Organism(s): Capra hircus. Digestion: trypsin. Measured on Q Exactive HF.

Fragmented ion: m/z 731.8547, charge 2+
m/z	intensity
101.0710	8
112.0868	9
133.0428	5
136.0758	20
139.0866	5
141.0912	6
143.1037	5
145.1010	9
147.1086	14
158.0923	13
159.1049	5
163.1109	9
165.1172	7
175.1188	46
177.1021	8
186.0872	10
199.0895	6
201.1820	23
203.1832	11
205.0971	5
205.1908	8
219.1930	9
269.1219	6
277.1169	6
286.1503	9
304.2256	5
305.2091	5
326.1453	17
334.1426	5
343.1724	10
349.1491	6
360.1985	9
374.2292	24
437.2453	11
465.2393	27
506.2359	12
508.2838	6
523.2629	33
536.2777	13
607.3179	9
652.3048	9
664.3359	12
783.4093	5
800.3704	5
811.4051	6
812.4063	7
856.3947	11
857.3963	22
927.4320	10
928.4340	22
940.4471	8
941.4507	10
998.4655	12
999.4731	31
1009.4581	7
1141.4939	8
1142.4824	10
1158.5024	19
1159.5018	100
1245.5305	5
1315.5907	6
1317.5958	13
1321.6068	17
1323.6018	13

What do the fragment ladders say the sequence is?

The precursor is at m/z 731.8547, its charge is 2+, and its neutral mass is 1461.695 Da.

Take water plus a proton (19.018) as the start and read the y series from the C-terminus:
y1 175.1188: +156.1010 = R
y3 360.1985: +185.0797 = maybe A + N, or G + Q; order not shown
y4 523.2629: +163.0644 = Y
y5 652.3048: +129.0419 = E
y7 856.3947: +204.0899 = maybe F + G; order not shown
y8 927.4320: +71.0373 = A
y9 998.4655: +71.0335 = A
The last y ion falls 464.24 short of MH+, which corresponds to C(+57.02) with the terminal +304.21

The b series is read from the N-terminus and starts from a proton (1.007):
b1 465.2393: +464.2320 = C(+57.02) with the terminal +304.21
b2 536.2777: +71.0384 = A
b3 607.3179: +71.0402 = A
b4 664.3359: +57.0180 = G
b5 811.4051: +147.0692 = F
b6 940.4471: +129.0420 = E

What the steps support is [iTRAQ8plex]-C[Carbamidomethyl]AAGFEY[185.0797 Da]R; they leave the rest open.

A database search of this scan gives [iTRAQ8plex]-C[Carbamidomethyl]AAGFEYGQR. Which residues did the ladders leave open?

GQ accounts for the 185.0797 gap (calc. 185.080).
Total: 1461.698 Da calculated, 1461.695 Da from the precursor.

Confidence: 0.99
Peak assignments: 175.1188 = y1+, 360.1985 = y3+, 523.2629 = y4+, 652.3048 = y5+, 856.3947 = y7+, 927.4320 = y8+, 998.4655 = y9+, 465.2393 = b1+, 536.2777 = b2+, 607.3179 = b3+, 664.3359 = b4+, 811.4051 = b5+, 940.4471 = b6+, 158.0923 = y1-NH3+, 286.1503 = y2-NH3+, 343.1724 = y3-NH3+, 506.2359 = y4-NH3+, 437.2453 = a1+, 508.2838 = a2+, 783.4093 = a5+, 349.1491 = int(YGQ), 101.0710 = Imm-Q, 112.0868 = Imm-R-NH3, 133.0428 = Imm-C(cam), 136.0758 = Imm-Y, 941.4507 = b6+ isotope